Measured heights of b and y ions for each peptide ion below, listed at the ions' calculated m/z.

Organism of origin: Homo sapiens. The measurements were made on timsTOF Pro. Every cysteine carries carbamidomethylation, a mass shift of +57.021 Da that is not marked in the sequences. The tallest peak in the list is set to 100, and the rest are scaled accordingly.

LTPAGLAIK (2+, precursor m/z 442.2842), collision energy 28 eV
215.139 77 b2
331.234 52 y3
440.250 37 b5
444.318 63 y4
572.377 50 y6
669.429 100 y7
770.477 29 y8

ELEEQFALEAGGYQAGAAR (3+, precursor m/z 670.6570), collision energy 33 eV
246.156 82 y2
368.690 70 y7 2+
372.177 63 b3
374.215 57 y4
445.252 65 y5
461.230 41 y10 2+
573.310 100 y6
629.278 35 b5
736.374 42 y7
755.376 52 y15 2+
776.346 54 b6
793.395 86 y8
847.383 85 b7
850.417 46 y9
921.454 69 y10
960.467 63 b8
1050.496 29 y11
1089.510 46 b9
1234.617 33 y13

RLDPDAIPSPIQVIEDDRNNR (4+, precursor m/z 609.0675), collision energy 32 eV
385.219 32 b3
482.272 23 b4
483.256 41 b9 2+
516.247 38 y8 2+
559.306 22 y4
597.299 49 b5
629.810 38 y10 2+
668.336 100 b6
674.333 28 y5
686.352 46 y11 2+
734.879 30 y12 2+
778.395 31 y13 2+
781.420 35 b7
826.921 55 y14 2+
918.982 26 y16 2+

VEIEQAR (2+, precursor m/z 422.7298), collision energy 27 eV
342.202 58 b3
374.215 33 y3
471.245 38 b4
503.257 61 y4
599.304 67 b5
616.341 100 y5
670.341 35 b6
745.384 41 y6

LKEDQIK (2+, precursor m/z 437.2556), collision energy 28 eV
371.229 100 b3
388.255 62 y3
486.256 38 b4
503.282 49 y4
614.314 29 b5
632.325 89 y5
760.420 88 y6